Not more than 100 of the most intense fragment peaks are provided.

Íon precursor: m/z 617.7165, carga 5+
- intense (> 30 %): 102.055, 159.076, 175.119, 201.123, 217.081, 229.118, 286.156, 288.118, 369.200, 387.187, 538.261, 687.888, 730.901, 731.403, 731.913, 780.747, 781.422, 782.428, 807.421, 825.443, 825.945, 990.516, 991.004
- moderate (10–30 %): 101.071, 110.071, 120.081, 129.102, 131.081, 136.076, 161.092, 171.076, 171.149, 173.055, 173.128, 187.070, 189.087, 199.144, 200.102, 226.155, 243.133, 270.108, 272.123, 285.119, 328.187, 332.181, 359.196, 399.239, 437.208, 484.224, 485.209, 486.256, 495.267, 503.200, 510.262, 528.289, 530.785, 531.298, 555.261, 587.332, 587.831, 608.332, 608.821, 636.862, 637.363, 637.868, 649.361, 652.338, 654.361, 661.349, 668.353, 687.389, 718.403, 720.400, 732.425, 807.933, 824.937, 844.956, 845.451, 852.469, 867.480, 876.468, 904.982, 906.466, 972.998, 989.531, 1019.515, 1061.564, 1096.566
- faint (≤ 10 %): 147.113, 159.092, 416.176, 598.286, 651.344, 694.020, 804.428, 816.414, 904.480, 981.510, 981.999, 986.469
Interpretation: TDAQSLEPASMHKPIAYPKPDGVLTFDR
How sure: 0.90
Precursor error: +2.4 ppm
Explained intensity: 23%
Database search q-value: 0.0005
Neutral mass: 3083.546 Da
Marked peaks:
ion	m/z
immonium Q	101.071
immonium E	102.055
immonium H	110.071
immonium F	120.081
immonium Y	136.076
y1	175.119
a2	189.087
b2	217.081
b3-H2O	270.108
internal DGV	272.123
b3	288.118
b4	416.176
y3	437.208
b5	503.200
y9^2	510.262
y4	538.261
b6-H2O	598.286
y5	651.344
y21^3	780.747
y15^2	844.956
y15^2 iso1	845.451
y9	1019.515
Likely interfering peptide: TGEVVGDGTSTSTVLAHAILADGHR, 4+, precursor 616.81. Ions: b2 159.076, y3 369.200, b4 387.187, y4 484.224, b5 486.256, y5 555.261, y8 852.469, y9 989.531

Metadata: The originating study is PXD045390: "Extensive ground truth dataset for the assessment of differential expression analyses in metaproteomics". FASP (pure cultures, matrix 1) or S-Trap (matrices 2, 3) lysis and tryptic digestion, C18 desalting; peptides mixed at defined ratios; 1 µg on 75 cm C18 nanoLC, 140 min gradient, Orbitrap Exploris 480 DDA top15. Enzyme: trypsin. Spectra were recorded on Orbitrap Exploris 480 using HCD fragmentation.